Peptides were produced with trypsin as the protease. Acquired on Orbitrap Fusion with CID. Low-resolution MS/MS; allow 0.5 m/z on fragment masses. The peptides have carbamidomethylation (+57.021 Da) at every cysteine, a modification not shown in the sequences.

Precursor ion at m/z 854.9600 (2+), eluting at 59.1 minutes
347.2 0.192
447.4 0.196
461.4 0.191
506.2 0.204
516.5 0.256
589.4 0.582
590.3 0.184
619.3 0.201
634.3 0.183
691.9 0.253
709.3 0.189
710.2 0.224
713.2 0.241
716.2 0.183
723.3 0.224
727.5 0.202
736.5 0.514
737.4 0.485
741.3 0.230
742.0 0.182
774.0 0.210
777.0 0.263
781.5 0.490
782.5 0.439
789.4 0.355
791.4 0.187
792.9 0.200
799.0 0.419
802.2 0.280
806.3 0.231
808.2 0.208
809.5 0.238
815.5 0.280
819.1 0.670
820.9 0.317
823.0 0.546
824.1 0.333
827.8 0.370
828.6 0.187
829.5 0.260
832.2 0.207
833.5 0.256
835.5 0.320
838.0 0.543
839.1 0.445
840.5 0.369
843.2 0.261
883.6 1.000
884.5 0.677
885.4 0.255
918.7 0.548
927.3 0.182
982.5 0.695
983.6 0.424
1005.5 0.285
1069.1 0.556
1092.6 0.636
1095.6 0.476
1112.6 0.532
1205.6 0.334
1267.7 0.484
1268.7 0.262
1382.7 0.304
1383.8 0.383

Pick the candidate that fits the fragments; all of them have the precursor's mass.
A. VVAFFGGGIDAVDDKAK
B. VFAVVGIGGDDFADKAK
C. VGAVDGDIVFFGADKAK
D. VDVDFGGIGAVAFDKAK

C, sequence VGAVDGDIVFFGADKAK. How many b and y ions does each candidate match? 3 for A, 3 for B, 14 for C and 2 for D.

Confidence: 99%
Ions assigned:
| m/z | ion |
|---|---|
| 461.4 | y4 |
| 589.4 | y6 |
| 736.5 | y7 |
| 883.6 | y8 |
| 982.5 | y9 |
| 1095.6 | y10 |
| 1267.7 | y12 |
| 634.3 | y12++ |
| 1382.7 | y13 |
| 691.9 | y13++ |
| 777.0 | y15++ |
| 727.5 | b8 |
| 709.3 | b8-H2O |
| 590.3 | y6 isotope |
| 884.5 | y8 isotope |
| 983.6 | y9 isotope |
| 1268.7 | y12 isotope |